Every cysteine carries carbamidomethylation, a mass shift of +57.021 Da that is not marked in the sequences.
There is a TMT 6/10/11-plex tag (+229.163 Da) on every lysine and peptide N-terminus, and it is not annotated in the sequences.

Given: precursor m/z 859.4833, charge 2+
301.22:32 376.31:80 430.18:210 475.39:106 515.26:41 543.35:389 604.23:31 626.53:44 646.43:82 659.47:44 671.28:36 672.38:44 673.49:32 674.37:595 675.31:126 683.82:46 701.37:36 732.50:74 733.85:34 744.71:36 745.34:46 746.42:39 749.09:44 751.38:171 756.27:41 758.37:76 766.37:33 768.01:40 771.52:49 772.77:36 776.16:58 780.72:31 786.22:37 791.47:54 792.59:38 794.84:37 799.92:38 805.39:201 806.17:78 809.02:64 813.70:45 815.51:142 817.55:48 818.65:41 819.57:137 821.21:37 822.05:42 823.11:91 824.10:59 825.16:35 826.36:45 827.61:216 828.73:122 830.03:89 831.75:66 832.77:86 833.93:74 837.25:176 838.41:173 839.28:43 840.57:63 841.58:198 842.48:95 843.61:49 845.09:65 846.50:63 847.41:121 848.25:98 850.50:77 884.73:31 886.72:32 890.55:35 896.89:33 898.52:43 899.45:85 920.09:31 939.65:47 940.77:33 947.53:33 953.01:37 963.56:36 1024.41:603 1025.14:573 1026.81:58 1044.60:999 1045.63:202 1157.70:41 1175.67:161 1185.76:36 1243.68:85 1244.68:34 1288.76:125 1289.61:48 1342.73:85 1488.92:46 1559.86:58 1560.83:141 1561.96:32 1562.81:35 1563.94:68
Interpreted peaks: {"376.31": "y1 +K", "475.39": "y2 +V", "732.50": "y5 +GAE", "819.57": "y6 +S", "890.55": "y7 +A", "947.53": "y8 +G", "1044.60": "y9 +P", "1175.67": "y10 +M", "1288.76": "y11 +L", "301.22": "b1 +A", "430.18": "b2 +E", "543.35": "b3 +L", "674.37": "b4 +M", "771.52": "b5 +P", "899.45": "b7 +GA", "1243.68": "b11", "1342.73": "b12 +V", "1157.70": "y10-H2O", "646.43": "a4", "850.50": "precursor-H2O^2", "1045.63": "y9 13C", "1244.68": "b11 13C", "1289.61": "y11 13C"}
Suggested sequence: AELMPGASGAEVK
Match probability: 99%
Chemical formula: C69[13C]8H130N16[15N]2O23S | Calculated monoisotopic mass: 1716.9486 Da | Explained intensity: 38% | Bonds covered: 10 of 12 | Protein match: 26S proteasome regulatory subunit 8 (Psmc5, P62196) | Organism: Mus musculus | Peptide ends: one end was not made by the enzyme | Residues the ladder does not order: G9-E11

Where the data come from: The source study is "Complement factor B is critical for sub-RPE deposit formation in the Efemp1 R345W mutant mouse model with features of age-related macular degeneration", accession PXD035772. The origin of the sample is Mus musculus. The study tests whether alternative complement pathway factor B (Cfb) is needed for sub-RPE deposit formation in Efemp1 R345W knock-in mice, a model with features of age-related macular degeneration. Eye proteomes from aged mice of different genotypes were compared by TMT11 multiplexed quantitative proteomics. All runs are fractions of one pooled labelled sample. Cleaved with trypsin. Data were collected with CID fragmentation on Orbitrap Fusion Lumos. Fragment masses are of low resolution, good to about 0.5 m/z.